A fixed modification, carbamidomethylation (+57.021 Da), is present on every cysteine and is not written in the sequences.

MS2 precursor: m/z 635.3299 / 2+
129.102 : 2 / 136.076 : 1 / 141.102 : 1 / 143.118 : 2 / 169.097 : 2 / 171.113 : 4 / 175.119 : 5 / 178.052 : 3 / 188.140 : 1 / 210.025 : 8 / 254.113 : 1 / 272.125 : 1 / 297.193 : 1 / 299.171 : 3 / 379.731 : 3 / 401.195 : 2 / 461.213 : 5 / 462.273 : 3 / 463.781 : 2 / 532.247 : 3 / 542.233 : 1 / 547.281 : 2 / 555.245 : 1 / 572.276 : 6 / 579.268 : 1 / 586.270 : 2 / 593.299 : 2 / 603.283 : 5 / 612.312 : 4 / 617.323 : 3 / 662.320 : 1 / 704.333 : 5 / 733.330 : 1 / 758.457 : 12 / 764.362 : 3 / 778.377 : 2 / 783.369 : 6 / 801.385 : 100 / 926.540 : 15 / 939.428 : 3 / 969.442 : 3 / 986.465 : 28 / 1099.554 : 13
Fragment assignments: y1 175.12 | y5 461.21 | y6 532.25 | y7 603.28 | y8 704.33 | y9 801.39 | y9^2+ 401.20 | y11 986.47 | y12 1099.55 | b2 171.11 | y9-H2O 783.37 | y11-NH3 969.44 | a2 143.12 | internal LGQ 299.17
Top candidate: AVLGQPTAAGGGDR, high, 99%
Monoisotopic mass: 1268.6473 Da
Error: -1.6 ppm
Intensity explained: 68%
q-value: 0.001
Observed mass: 1268.645 Da
Residues whose order the peaks leave open: A1-V2, G4-Q5, G10-D13

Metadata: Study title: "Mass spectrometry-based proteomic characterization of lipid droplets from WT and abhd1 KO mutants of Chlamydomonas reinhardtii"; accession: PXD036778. Species sampled: Chlamydomonas reinhardtii. Recorded for this sample: material: isolated lipid droplets; treatment: nitrogen starvation; genotype: abhd1-1 knockout. Digestion of the proteins employed trypsin. Acquisition instrument: Q Exactive HF.